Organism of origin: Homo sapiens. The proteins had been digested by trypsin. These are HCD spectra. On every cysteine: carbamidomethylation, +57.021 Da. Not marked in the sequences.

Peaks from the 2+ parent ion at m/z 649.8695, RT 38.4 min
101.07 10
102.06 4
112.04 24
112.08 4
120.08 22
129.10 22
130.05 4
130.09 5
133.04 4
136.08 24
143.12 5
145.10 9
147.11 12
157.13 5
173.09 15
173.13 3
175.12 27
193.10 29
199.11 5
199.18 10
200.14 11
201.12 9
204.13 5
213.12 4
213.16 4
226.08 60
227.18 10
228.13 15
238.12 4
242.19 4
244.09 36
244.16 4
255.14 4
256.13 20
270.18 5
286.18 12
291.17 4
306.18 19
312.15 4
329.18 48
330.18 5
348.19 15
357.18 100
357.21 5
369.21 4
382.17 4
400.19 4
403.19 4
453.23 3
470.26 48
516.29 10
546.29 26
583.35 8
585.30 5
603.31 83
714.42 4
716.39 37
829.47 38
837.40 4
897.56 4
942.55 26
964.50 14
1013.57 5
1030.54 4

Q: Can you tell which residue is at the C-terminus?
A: It is lysine (K).

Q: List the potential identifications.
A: [+42.0106]-SNILLLGPTGSGK 99%

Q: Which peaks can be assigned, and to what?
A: 102.06 a1, 129.10 y1-H2O, 130.05 b1, 130.09 y1-NH3, 147.11 y1, 199.11 internal PT, 199.18 internal IL-CO, 200.14 internal NI-CO, 204.13 y2, 226.08 b2-H2O, 227.18 internal IL, 228.13 internal NI, 238.12 internal GPT-H2O, 244.09 b2, 256.13 internal GPT, 291.17 y3, 329.18 a3, 330.18 y4-H2O, 348.19 y4, 357.18 b3, 369.21 internal LGPT, 453.23 b4-NH3, 470.26 b4, 546.29 y6, 583.35 b5, 585.30 y7-H2O, 603.31 y7, 716.39 y8, 829.47 y9, 942.55 y10

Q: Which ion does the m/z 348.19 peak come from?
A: m/z 348.19 is due to y4, that is, the last 4 residues (GSGK), charge 1+.

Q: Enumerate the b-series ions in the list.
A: b1, b2, b3, b4 and b5.